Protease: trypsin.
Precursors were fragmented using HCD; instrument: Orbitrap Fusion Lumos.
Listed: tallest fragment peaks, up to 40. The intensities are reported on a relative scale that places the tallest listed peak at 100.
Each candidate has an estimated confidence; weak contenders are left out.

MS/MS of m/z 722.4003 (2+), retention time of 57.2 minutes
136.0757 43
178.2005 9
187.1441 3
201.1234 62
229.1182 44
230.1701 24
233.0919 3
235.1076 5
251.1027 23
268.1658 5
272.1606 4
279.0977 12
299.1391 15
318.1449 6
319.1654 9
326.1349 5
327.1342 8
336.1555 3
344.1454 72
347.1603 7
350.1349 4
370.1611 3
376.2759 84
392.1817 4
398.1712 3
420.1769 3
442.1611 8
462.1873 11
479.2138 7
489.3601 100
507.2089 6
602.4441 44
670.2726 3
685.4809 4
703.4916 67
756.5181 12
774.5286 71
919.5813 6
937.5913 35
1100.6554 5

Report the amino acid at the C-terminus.
Lysine, written K.

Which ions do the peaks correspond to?
376.28 y1 +K[TMT6plex] | 489.36 y2 +L | 602.44 y3 +L | 703.49 y4 +T | 774.53 y5 +A | 937.59 y6 +Y | 1100.66 y7 +Y | 229.12 b2 +DL | 344.15 b3 +D | 507.21 b4 +Y | 670.27 b5 +Y | 685.48 y4-18 | 756.52 y5-18 | 919.58 y6-18 | 326.13 b3-18 | 201.12 a2 | 479.21 a4 | 235.11 YA internal | 251.10 DY-28 internal | 279.10 DY internal | 299.14 YY-28 internal | 318.14 YAT-18 internal | 327.13 YY internal | 336.16 YAT internal | 392.18 LDY internal | 398.17 YYA internal | 442.16 DYY internal | 136.08 immonium Y | 230.17 intact tag

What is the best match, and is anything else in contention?
1. DLDYYATLLK[TMT6plex] (99%)

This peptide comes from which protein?
AP-1 complex subunit beta-1 (Ap1b1, O35643), residues 273 to 282.

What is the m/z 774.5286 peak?
The peak at m/z 774.5286 is assigned to y5, which represents the last 5 residues (ATLLK), charge 1+.